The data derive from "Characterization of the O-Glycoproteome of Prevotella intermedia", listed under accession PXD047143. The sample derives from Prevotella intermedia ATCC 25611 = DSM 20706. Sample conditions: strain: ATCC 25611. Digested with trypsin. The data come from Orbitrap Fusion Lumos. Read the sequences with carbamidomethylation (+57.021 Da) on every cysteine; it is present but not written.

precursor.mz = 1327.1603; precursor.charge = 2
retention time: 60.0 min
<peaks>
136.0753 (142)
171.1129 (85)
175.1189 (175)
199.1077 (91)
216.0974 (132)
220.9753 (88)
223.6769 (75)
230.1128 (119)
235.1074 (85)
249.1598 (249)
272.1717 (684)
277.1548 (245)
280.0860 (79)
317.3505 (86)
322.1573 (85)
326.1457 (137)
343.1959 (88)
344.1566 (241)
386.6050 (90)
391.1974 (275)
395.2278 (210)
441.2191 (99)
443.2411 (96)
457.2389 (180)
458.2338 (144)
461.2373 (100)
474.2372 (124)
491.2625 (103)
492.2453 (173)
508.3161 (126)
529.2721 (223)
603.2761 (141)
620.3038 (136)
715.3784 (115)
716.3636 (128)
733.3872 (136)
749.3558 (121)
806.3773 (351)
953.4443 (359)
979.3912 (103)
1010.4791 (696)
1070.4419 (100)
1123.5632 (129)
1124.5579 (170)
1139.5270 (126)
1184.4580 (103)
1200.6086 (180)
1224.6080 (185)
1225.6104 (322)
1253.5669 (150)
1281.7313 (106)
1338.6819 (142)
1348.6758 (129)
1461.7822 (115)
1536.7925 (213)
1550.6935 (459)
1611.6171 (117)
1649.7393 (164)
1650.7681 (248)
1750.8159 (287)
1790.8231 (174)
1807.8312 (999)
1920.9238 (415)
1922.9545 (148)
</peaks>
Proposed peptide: YINTQLLGTVN(-nh3)LSNWFGGYAGEPR (likely)
Interpreted peaks:
136.0753,immonium Y
171.1129,internal LG
175.1189,y1
216.0974,internal NT
230.1128,internal TQ
235.1074,internal YA
249.1598,a2
272.1717,y2
277.1548,b2
326.1457,internal NTQ-H2O
343.1959,internal TQL
344.1566,internal NTQ
391.1974,b3
457.2389,internal INTQ
458.2338,y4
474.2372,b4-H2O
492.2453,b4
529.2721,y5
603.2761,b5-NH3
620.3038,b5
715.3784,b6-H2O
716.3636,b6-NH3
733.3872,b6
749.3558,y7
806.3773,y8
953.4443,y9
1139.5270,y10
1253.5669,y11
1550.6935,y14
1750.8159,y16
1790.8231,y17-NH3
1807.8312,y17
1920.9238,y18